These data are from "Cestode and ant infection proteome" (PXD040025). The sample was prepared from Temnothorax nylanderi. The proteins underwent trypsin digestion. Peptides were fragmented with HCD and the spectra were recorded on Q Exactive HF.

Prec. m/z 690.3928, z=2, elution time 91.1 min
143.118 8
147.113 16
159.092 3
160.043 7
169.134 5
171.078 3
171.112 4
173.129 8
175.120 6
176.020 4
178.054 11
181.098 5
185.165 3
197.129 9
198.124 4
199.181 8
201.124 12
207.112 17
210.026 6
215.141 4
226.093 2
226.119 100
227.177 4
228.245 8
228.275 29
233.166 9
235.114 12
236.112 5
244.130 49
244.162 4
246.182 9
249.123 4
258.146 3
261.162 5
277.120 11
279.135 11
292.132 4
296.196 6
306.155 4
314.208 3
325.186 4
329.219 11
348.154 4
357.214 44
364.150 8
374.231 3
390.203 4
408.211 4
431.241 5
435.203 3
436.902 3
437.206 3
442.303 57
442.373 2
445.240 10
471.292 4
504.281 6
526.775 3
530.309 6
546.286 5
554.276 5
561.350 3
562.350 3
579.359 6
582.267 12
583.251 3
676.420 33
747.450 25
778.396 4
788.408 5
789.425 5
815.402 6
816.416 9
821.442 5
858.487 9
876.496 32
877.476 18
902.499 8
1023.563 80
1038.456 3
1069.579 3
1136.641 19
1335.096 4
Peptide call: (carb)-SLIFEAPHPVVK (confidence 0.90)
Matched intensity: 63% | Observed mass: 1378.771 Da | Order taken from the database: S1-L2, P9-V10
Annotated peaks: 226.119 b2-H2O | 1023.563 y9 | 442.303 y4 | 244.130 b2 | 357.214 b3 | 676.420 y6 | 876.496 y8 | 747.450 y7 | 1136.641 y10 | 147.113 y1 | 329.219 a3 | 277.120 internal-FE | 197.129 internal-PV | 246.182 y2 | 858.487 y8-H2O | 233.166 internal-IF-CO | 199.181 internal-LI-CO | 579.359 y5 | 296.196 internal-PVV | 530.309 internal-PHPVV | 504.281 b4 | 169.134 internal-PV-CO | 431.241 internal-PHPV | 261.162 internal-IF | 306.155 internal-APH | 249.123 internal-FE-CO | 348.154 internal-FEA | 227.177 internal-LI | 390.203 internal-IFE | 374.231 y7 2+